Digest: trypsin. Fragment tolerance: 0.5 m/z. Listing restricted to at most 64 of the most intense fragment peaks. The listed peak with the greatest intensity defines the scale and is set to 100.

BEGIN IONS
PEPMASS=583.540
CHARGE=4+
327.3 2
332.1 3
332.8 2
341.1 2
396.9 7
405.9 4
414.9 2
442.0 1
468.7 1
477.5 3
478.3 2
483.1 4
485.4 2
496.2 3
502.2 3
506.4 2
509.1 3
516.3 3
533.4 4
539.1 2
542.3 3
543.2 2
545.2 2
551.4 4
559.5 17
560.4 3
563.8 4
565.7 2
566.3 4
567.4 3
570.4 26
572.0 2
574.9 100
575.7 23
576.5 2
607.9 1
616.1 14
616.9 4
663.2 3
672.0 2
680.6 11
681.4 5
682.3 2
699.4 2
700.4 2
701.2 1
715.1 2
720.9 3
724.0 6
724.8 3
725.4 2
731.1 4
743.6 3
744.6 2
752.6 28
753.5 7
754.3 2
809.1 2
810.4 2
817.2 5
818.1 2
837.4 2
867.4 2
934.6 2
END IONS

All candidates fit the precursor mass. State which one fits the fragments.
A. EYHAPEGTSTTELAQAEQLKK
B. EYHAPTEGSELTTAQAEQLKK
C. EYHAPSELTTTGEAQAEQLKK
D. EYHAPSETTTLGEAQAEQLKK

B, EYHAPTEGSELTTAQAEQLKK. The number of matched b and y ions is 6 for A, 17 for B, 9 for C and 11 for D.

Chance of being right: 99%
Assigned peaks:
y4: 516.3
y10²⁺: 559.5
y11²⁺: 616.1
y13²⁺: 724.0
y14²⁺: 752.6
y15²⁺: 817.2
a5: 570.4
y12²⁺ or y19³⁺: 680.6